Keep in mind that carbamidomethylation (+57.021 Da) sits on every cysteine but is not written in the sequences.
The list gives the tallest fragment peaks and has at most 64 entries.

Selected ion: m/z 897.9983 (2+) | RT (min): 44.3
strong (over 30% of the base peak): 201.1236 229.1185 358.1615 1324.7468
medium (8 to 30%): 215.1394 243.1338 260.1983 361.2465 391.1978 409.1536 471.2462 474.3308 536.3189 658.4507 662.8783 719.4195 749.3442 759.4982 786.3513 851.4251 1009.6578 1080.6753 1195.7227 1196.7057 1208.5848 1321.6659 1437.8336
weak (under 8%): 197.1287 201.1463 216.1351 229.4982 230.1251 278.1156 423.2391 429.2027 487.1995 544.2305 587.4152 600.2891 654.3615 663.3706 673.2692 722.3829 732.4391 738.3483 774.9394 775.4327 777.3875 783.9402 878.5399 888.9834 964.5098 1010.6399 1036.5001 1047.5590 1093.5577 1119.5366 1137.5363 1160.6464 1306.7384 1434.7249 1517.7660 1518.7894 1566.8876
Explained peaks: 197.13 LT-H2O internal, 201.12 a2, 215.14 LT internal, 229.12 b2, 243.13 IE internal, 260.20 y2, 358.16 b3, 361.25 y3, 423.24 AIHT internal, 471.25 b4, 474.33 y4, 587.42 y5, 600.29 b5, 654.36 y12-NH3++, 658.45 y6, 662.88 y12++, 719.42 y13++, 759.50 y7, 774.94 y14-H2O++, 775.43 y14-NH3++, 783.94 y14++, 786.35 b7, 878.54 y8-H2O, 888.98 parent-H2O++, 1036.50 b9, 1080.68 y10, 1119.54 b10-H2O, 1137.54 b10, 1195.72 y11, 1208.58 b11, 1306.74 y12-H2O, 1321.67 b12, 1324.75 y12, 1437.83 y13, 1566.89 y14
Peptide: DIEIEDAIHTAILTLK, 90% / DLELEDAIHTAILTLK, 5%
Mods: none; Chemical formula: C80H135N19O27; Calculated mass: 1793.9775 Da; Bond coverage: 12 of 15; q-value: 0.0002; Measured neutral mass: 1793.982 Da; Order not fixed by the main ion series: D1-I2, I8-H9, L15-K16

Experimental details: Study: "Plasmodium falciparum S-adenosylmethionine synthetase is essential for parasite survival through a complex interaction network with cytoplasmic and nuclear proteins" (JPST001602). Sample conditions: organism: Plasmodium falciparum; strain: NF54; extract: streptavidin pull-down of biotinylated proteins; method: nanoLC-MS/MS Orbitrap Exploris 480 DDA positive mode. The enzyme used for digestion was trypsin. Which fragmentation method? HCD.